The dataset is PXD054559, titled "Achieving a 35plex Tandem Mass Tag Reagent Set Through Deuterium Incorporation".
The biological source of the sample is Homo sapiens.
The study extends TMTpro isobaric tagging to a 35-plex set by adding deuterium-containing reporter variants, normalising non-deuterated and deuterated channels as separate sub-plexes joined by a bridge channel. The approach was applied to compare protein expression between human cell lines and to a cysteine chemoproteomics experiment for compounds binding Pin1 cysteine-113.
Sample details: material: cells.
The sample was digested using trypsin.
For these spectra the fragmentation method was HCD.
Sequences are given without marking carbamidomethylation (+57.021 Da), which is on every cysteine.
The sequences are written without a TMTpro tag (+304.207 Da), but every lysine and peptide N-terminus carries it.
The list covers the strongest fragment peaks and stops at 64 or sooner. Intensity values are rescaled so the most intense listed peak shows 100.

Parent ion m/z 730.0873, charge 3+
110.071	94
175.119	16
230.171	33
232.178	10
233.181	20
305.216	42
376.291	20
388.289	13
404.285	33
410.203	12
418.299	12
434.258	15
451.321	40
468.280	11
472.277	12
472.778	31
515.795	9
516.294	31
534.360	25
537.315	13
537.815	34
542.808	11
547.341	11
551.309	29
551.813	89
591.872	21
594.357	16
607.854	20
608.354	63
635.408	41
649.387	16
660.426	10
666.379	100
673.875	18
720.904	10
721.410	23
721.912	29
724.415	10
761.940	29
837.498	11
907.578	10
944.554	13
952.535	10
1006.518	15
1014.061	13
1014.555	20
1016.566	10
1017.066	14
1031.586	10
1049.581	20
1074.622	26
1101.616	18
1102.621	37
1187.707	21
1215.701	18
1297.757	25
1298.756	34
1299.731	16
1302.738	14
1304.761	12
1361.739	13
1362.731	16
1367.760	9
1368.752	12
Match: VFDPQN(deam)DKPSK
How sure: near certain, 98%
Mods: deamidation on N6
Share of listed intensity explained: 30%
Bonds covered: 7 of 10
From protein: Actin-related protein 2/3 complex subunit 3 (ARPC3, O15145)
Position in protein: 148-158
Organism: Homo sapiens
Precursor neutral mass: 2187.240 Da
Interpreted peaks:
666.379  b3
305.216  tag ion
635.408  y3
451.321  y1
1298.756  y6 M+1
404.285  b1
761.940  y8^2+
534.360  y4^2+
1297.757  y6
591.872  y5^2+
376.291  a1
649.387  y6^2+
1006.518  b6
724.415  precursor-NH3^3+